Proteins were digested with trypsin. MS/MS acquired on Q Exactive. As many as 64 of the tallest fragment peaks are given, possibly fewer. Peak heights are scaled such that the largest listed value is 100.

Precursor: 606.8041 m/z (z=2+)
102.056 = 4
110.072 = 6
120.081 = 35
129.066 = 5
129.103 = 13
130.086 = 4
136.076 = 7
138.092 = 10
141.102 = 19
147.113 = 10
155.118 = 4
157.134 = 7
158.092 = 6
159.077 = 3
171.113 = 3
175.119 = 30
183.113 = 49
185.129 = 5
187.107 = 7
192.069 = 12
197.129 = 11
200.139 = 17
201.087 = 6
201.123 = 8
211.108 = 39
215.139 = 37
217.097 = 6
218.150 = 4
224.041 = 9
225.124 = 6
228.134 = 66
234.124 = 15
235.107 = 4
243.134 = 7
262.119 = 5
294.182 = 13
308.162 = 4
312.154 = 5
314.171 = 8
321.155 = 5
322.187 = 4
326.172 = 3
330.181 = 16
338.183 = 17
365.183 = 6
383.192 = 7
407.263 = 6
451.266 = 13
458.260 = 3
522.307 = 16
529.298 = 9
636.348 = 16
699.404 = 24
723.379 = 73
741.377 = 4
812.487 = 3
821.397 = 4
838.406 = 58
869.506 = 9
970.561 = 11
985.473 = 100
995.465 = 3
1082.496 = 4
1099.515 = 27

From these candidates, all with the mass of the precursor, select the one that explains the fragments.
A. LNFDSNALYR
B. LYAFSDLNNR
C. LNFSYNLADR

Candidate A, LNFDSNALYR.

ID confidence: high
Labelled peaks: 175.119: y1 +R; 338.183: y2 +Y; 451.266: y3 +L; 522.307: y4 +A; 636.348: y5 +N; 723.379: y6 +S; 838.406: y7 +D; 985.473: y8 +F; 1099.515: y9 +N; 228.134: b2 +LN; 158.092: y1-NH3; 321.155: y2-NH3; 1082.496: y9-NH3; 211.108: b2-NH3; 200.139: a2; 157.134: internal AL-CO; 185.129: internal AL; 234.124: internal NF-CO; 262.119: internal NF; 120.081: immonium F; 136.076: immonium Y